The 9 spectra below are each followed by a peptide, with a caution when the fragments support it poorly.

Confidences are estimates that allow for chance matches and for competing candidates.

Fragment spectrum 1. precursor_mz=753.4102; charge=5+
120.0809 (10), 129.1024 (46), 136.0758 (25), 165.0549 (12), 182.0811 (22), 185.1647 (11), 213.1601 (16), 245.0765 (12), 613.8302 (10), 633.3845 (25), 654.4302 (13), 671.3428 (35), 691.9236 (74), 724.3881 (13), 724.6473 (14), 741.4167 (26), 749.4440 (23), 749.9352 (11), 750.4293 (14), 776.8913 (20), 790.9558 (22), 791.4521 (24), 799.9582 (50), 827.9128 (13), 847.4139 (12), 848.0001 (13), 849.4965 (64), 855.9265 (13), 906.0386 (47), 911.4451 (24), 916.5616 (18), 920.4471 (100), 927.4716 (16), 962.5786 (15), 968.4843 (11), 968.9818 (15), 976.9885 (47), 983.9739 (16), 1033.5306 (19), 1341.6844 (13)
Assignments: 691.9236 y13++ | 799.9582 y15++ | 849.4965 y16++ | 906.0386 y17++ | 962.5786 y18++ | 613.8302 b11++ | 1341.6844 b12 | 671.3428 b12++ | 776.8913 b14++ | 855.9265 b16++ | 920.4471 b17++ | 976.9885 b18++ | 1033.5306 b19++ | 790.9558 y15-H2O++ | 791.4521 y15-NH3++ | 847.4139 b16-NH3++ | 911.4451 b17-H2O++ | 968.4843 b18-NH3++ | 185.1647 int(IV-CO) | 213.1601 int(IV) | 120.0809 Imm-F | 968.9818 b18-NH3++ iso1
Ranking: {"DDKVHTKFGVVDPNTGEIIVTDPVTGKQEVKKAVV": "90%"}
Elemental formula: C167H276N44O54
Calculated mass: 3762.0204 Da
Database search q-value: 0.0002

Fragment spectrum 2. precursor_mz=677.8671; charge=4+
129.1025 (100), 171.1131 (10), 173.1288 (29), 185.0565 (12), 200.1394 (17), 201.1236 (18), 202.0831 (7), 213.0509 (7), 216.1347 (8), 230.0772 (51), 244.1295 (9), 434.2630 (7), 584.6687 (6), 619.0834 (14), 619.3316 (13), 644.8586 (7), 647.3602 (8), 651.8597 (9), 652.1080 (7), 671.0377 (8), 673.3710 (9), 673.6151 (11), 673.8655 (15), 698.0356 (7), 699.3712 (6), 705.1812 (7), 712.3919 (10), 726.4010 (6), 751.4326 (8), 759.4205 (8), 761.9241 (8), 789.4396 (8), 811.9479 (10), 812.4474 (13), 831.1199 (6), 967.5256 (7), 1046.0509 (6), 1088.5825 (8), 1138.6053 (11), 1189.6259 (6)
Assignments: 434.2630 y4 | 811.9479 y15++ | 789.4396 y22+++ | 230.0772 b2 | 699.3712 b6 | 1046.0509 b19++ | 201.1236 y2-H2O | 213.0509 b2-NH3 | 202.0831 a2 | 673.3710 prec-H2O++++ | 673.6151 prec-NH3++++ | 673.8655 prec-NH3++++ iso1 | 812.4474 y15++ iso1
Ranking: {"DNIDKLATSKTVMERLSTSIAKSLS": "90%"}
Elemental formula: C114H202N32O41S
Calculated mass: 2707.4426 Da
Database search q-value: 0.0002

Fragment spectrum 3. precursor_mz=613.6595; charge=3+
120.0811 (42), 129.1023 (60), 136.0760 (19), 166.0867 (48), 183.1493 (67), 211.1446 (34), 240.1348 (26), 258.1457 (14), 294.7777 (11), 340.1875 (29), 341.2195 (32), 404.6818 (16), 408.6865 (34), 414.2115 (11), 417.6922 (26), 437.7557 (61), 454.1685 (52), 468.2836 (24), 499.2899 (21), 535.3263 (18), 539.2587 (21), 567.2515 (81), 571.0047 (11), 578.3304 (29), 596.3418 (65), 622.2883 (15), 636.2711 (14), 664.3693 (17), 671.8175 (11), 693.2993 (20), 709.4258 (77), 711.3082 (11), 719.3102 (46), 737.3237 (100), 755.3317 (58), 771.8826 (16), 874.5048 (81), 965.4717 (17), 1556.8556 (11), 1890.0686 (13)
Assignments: 166.0867 y1 | 535.3263 y4 | 664.3693 y5 | 874.5048 y7 | 437.7557 y7++ | 454.1685 b4 | 567.2515 b5 | 755.3317 b7 | 965.4717 b9 | 636.2711 b6-H2O | 737.3237 b7-H2O | 417.6922 b8-H2O++ | 539.2587 a5 | 183.1493 int(PI-CO) | 211.1446 int(PI) | 240.1348 int(EK-H2O) | 258.1457 int(EK) | 340.1875 int(PIE) | 468.2836 int(PIEK) | 499.2899 int(IEKQ) | 596.3418 int(PIEKQ) | 709.4258 int(PIEKQI) | 120.0811 Imm-F
Ranking: {"DSHNISTPIPIEKQIF": "90%"}
Elemental formula: C83H131N21O26
Calculated mass: 1837.9574 Da
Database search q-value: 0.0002

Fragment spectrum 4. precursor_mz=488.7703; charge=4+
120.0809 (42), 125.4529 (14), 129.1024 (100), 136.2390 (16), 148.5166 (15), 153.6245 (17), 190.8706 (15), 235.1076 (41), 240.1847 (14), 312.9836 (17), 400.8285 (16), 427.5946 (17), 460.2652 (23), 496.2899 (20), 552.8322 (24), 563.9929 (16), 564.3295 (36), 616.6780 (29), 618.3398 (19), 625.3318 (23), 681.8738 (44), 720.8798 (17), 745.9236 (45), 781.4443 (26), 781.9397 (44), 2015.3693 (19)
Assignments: 496.2899 y8++ | 552.8322 y9++ | 681.8738 y11++ | 745.9236 y12++ | 781.4443 y13++ | 563.9929 y14+++ | 235.1076 a2 | 120.0809 Imm-F | 781.9397 y13++ iso1
Ranking: {"DFKAKEELYLRRAAEL": "90%"}
Elemental formula: C88H142N24O26
Calculated mass: 1951.0527 Da
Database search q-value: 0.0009

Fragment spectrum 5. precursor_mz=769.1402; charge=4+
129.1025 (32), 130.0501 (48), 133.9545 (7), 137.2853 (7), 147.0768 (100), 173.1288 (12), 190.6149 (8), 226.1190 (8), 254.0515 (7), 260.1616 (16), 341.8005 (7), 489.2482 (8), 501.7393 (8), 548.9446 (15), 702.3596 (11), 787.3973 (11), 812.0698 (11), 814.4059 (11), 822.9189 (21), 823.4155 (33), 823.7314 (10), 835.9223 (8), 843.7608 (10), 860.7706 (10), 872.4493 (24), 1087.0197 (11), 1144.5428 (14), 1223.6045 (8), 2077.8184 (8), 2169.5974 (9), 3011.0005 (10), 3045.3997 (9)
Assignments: 147.0768 y1 | 260.1616 y2 | 787.3973 b15++ | 822.9189 b16++ | 548.9446 b16+++ | 872.4493 b17++ | 1087.0197 b21++ | 130.0501 y1-NH3 | 226.1190 b2-H2O | 814.4059 b16-NH3++ | 823.4155 b16++ iso1
Ranking: {"DKTSQAKEKASEVGNAVNDEANKLAQSLQ": "60%"}

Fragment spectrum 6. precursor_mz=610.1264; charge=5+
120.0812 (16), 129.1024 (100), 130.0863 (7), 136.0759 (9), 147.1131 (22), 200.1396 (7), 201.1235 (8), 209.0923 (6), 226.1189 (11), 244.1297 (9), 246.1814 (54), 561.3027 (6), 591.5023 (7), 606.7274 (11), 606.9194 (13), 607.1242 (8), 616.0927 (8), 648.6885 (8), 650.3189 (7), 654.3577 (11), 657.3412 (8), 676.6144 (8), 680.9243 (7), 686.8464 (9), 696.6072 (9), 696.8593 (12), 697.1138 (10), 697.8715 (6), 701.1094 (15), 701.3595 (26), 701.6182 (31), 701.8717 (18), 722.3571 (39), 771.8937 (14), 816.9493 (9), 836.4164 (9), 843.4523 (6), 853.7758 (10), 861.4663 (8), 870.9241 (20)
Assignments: 147.1131 y1 | 246.1814 y2 | 861.4663 y8 | 816.9493 y16++ | 654.3577 y19+++ | 244.1297 b2 | 129.1024 y1-H2O | 130.0863 y1-NH3 | 843.4523 y8-H2O | 226.1189 b2-H2O
Ranking: {"DKTDEAKQAVEAKSGEIKASVEGKVSDVK": "60%"}

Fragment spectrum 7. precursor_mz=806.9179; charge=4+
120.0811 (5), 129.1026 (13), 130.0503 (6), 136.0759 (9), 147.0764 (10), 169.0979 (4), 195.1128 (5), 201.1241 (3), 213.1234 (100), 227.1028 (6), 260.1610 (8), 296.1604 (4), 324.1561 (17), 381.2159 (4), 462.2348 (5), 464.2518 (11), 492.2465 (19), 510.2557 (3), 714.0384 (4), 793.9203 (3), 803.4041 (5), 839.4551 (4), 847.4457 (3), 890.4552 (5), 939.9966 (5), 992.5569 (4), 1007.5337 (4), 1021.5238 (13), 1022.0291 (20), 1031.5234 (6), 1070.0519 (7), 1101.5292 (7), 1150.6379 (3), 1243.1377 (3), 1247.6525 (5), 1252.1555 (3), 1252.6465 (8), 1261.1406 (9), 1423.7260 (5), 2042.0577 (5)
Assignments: 213.1234 y2 | 381.2159 y4 | 510.2557 y5 | 890.4552 b16++ | 939.9966 b17++ | 2042.0577 b18 | 1021.5238 b18++ | 1070.0519 b19++ | 1261.1406 b23++ | 195.1128 y2-H2O | 492.2465 y5-H2O | 1252.1555 b23-H2O++ | 1252.6465 b23-NH3++ | 169.0979 int(PA) | 227.1028 int(PE) | 296.1604 int(TPP) | 324.1561 int(PPE) | 120.0811 Imm-F | 136.0759 Imm-Y | 1022.0291 b18++ iso1
Ranking: {"DTLNNSKNRGFLKGFSVYPPPSTPPEPAPP": "90%"}
Elemental formula: C147H222N38O44
Calculated mass: 3223.6302 Da
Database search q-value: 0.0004

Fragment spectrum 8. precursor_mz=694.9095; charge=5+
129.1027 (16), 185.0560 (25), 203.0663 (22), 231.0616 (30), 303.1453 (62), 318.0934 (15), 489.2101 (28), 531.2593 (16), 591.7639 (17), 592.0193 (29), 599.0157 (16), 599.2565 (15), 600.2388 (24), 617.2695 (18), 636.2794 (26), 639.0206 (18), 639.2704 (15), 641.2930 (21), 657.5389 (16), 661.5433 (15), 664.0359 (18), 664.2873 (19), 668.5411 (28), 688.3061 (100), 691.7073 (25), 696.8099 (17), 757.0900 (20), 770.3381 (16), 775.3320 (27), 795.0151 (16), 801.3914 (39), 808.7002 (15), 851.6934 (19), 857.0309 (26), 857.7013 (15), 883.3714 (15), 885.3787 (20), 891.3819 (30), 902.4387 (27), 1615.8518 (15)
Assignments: 303.1453 y2 | 489.2101 y4 | 617.2695 y5 | 688.3061 y6 | 801.3914 y7 | 902.4387 y8 | 641.2930 y16+++ | 231.0616 b2 | 318.0934 b3 | 775.3320 b15++ | 770.3381 b21+++ | 857.0309 b23+++ | 599.2565 y5-H2O | 600.2388 y5-NH3 | 203.0663 a2
Ranking: {"DDSIKKGC[Carbamidomethyl]NASGNSDC[Carbamidomethyl]SKRNNMETLAQGEHF": "90%"}
Elemental formula: C137H220N46O54S3
Calculated mass: 3469.5045 Da
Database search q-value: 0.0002

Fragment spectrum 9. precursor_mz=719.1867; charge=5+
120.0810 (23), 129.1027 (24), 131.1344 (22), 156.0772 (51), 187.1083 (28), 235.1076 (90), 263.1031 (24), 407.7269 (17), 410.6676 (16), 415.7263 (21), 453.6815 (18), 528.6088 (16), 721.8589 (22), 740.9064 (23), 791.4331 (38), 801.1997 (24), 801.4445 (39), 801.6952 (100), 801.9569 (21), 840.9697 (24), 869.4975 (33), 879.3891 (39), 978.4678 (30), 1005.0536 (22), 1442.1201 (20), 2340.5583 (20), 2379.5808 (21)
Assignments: 156.0772 y1 | 740.9064 y13++ | 791.4331 y14++ | 840.9697 y15++ | 1005.0536 y18++ | 263.1031 b2 | 235.1076 a2 | 120.0810 Imm-F
Ranking: {"DFQPQGQSVLNQKIQSLVTGLQEVDKLKSQVH": "60%"}

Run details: The sample was obtained from Trichoplusia ni. Sample conditions: strain: High Five cells; material: purified recombinant human UBR4/KCMF1/CALM1 complex with copurified insect proteins; extract: HisTrap affinity and size-exclusion purification. The proteins were cleaved with Asp-N. Instrument and fragmentation method: Orbitrap Exploris 480, HCD.